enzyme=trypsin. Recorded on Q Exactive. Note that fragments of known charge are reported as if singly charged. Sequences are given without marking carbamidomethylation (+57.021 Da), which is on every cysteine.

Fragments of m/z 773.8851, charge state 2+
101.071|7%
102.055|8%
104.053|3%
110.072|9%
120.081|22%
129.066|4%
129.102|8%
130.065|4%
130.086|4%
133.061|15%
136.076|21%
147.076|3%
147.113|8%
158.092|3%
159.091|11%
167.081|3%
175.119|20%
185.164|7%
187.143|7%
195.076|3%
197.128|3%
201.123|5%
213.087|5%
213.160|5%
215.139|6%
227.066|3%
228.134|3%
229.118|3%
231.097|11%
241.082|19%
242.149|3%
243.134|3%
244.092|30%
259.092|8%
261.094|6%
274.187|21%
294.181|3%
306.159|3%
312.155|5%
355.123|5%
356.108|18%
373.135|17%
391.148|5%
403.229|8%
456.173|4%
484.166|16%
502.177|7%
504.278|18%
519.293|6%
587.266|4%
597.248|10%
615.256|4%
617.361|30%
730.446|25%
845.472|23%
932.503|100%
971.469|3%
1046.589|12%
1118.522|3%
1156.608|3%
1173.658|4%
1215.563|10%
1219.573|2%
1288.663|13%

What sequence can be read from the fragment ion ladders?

For precursor m/z 773.8851 and charge 2+: neutral mass 1545.756 Da.

y ions: C-terminus first, starting mass water plus a proton (19.018):
y1 175.119: +156.101 = R
y2 274.187: +99.068 = V
y3 403.229: +129.042 = E
y4 504.278: +101.049 = T
y5 617.361: +113.083 = L/I
y6 730.446: +113.085 = L/I
y7 845.472: +115.026 = D
y8 932.503: +87.031 = S
y ion 1288.663: +356.160 = an open gap
MH+ minus the last y ion: 258.10 = perhaps E + E

The b ladder begins at 1.007 (a proton) and is read from the N-terminus:
b2 259.092: +258.085 = perhaps E + E
b4 502.177: +243.085 = tentatively D + Q, or E + N, or G + W, order unknown
b5 615.256: +113.079 = L/I

Combined: {258.085}{243.085}LSDLLTEVR. These steps give only the mass of each gap. Each L may be isoleucine.

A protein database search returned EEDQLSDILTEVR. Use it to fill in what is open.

258.085 = EE (calculated 258.085)
243.085 = DQ (calculated 243.086)
The whole peptide comes to 1545.752 Da, against 1545.756 measured.

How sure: secure
Assignments: 175.119 (y1); 274.187 (y2); 403.229 (y3); 504.278 (y4); 617.361 (y5); 730.446 (y6); 845.472 (y7); 932.503 (y8); 1288.663 (y11); 259.092 (b2); 502.177 (b4); 615.256 (b5); 158.092 (y1-NH3); 241.082 (b2-H2O); 356.108 (b3-H2O); 484.166 (b4-H2O); 597.248 (b5-H2O); 102.055 (a1); 231.097 (a2); 587.266 (a5); 187.143 (int. LT-CO); 197.128 (int. LT-H2O); 201.123 (int. LS); 215.139 (int. LT); 229.118 (int. DI); 242.149 (int. QL); 244.092 (int. DQ); 355.123 (int. EDQ-H2O); 373.135 (int. EDQ); 101.071 (imm. Q)